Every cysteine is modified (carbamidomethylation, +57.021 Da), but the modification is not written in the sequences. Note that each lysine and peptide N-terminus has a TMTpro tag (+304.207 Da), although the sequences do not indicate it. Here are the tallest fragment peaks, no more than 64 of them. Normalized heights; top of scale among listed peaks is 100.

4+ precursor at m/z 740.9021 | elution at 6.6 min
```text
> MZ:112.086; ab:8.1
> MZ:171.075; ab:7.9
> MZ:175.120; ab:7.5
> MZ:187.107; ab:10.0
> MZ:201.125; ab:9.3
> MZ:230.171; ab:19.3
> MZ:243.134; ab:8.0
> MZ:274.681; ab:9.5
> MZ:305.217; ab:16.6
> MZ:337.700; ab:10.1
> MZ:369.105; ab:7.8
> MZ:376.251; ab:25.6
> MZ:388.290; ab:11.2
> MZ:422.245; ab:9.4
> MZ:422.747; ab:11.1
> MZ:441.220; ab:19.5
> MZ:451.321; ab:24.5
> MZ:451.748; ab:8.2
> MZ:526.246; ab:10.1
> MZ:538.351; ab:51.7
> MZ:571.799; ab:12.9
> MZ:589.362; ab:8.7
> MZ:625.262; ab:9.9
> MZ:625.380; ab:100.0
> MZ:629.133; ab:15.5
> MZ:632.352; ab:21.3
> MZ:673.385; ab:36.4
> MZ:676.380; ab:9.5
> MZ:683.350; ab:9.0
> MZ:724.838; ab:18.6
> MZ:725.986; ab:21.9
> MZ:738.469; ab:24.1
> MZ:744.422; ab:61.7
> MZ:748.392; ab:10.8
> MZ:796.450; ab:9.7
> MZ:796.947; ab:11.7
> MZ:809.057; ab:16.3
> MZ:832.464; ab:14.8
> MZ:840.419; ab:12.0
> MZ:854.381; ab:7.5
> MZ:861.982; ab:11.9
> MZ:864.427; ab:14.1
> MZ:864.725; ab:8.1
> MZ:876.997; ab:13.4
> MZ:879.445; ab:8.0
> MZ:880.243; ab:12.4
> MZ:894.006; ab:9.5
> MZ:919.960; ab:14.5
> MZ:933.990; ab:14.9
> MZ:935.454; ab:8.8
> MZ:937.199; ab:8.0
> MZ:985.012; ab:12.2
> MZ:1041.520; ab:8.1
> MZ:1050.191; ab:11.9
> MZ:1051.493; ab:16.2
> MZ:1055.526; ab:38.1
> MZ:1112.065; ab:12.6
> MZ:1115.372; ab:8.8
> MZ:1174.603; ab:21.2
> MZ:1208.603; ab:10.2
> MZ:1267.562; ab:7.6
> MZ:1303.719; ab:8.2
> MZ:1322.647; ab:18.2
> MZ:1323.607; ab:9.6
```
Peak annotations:
451.321 → y1
538.351 → y2
625.380 → y3
738.469 → y4
894.006 → y11^2
376.251 → b1
673.385 → b4
744.422 → b5
1174.603 → b9
832.464 → b11^2
1055.526 → b15^2
1112.065 → b16^2
187.107 → internal VS
201.125 → internal LS
243.134 → internal EL
305.217 → whole tag
Candidate peptides:
- APEAAVSEDGKSDDELLSSK (prob. 0.99)
Bond coverage: 10 of 19
From protein: Neuron navigator 1 (NAV1, Q8NEY1)
Neutral mass: 2959.579 Da

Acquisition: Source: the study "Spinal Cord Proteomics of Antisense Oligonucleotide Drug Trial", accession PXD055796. The sample was prepared from Homo sapiens. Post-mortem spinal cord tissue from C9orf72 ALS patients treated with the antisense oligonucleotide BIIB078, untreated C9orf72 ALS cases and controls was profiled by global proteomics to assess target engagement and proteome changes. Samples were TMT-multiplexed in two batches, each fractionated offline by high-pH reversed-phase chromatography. Experimental condition: run type: fraction series; material: spinal cord tissue; extract: high-pH reversed-phase peptide fraction; fraction: 54. The protease here was trypsin. MS instrument: Orbitrap Astral | fragmentation: HCD.